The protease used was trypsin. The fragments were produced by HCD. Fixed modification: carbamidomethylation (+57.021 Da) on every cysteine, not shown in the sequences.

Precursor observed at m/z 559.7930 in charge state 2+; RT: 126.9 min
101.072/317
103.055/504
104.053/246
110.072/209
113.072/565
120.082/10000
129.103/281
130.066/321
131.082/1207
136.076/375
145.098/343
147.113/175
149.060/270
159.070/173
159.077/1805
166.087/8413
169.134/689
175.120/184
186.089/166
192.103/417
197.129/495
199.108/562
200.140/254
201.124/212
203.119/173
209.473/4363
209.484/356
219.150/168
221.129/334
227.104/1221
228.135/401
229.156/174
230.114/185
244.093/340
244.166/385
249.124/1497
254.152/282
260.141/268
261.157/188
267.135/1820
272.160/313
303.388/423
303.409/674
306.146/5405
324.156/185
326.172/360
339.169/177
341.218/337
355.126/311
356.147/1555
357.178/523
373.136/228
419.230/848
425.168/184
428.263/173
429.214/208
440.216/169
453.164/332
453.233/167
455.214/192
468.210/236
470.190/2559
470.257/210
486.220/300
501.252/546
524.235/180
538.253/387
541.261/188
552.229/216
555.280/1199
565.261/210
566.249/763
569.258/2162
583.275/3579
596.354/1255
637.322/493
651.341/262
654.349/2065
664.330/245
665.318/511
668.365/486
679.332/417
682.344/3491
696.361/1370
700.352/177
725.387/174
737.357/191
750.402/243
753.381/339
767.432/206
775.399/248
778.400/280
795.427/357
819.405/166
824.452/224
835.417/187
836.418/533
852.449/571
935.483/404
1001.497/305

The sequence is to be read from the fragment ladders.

At charge 2+, a precursor m/z of 559.7930 gives a neutral mass of 1117.571 Da.

y series (read from the C-terminus; start 19.018, water plus a proton):
y1 166.087: +147.069 = F
y2 267.135: +101.048 = T
y3 324.156: +57.021 = G
Interval from the last y ion to the full peptide (MH+): 794.42 = a stretch of undetermined residues

From a start of one proton (1.007), the b ions read from the N-terminal end:
b2 197.129: +196.122 = perhaps P + V (order unknown)
b3 326.172: +129.043 = E
b4 455.214: +129.042 = E
b5 569.258: +114.044 = N
b6 682.344: +113.086 = L/I
b7 795.427: +113.083 = L/I
b8 852.449: +57.022 = G
The gap from the last b ion to the whole peptide (MH+, less water) is 248.12, which corresponds to perhaps F + T (order unknown)

Together the steps give {196.122}EENLLGTF, with each open stretch written as its mass. Leu and Ile weigh the same, so both are written L.

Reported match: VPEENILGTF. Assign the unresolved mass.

196.122: VP, 196.121 by calculation
The peptide's calculated mass is 1117.566 Da.

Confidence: 0.99
Ions assigned:
120.082 → imm. F
131.082 → internal GT-CO
159.077 → internal GT
166.087 → y1
169.134 → a2
197.129 → b2
199.108 → internal PE-CO
200.140 → internal NI-CO
227.104 → internal PE
228.135 → internal NI
244.093 → internal EN
249.124 → y2-H2O
254.152 → internal LGT-H2O
267.135 → y2
272.160 → internal LGT
306.146 → y3-H2O
324.156 → y3
326.172 → b3
339.169 → internal ENI-H2O
341.218 → internal NIL
355.126 → internal EEN-H2O
356.147 → internal PEE
357.178 → internal ENI
373.136 → internal EEN
419.230 → y4-H2O
455.214 → b4
470.190 → internal PEEN
486.220 → internal EENI
541.261 → a5
552.229 → b5-NH3
569.258 → b5
583.275 → internal PEENI
654.349 → a6
664.330 → b6-H2O
665.318 → b6-NH3
682.344 → b6
696.361 → internal PEENIL
767.432 → a7
775.399 → y7-H2O
778.400 → b7-NH3
795.427 → b7
824.452 → a8
835.417 → b8-NH3
852.449 → b8
935.483 → b9-H2O
1001.497 → y9-H2O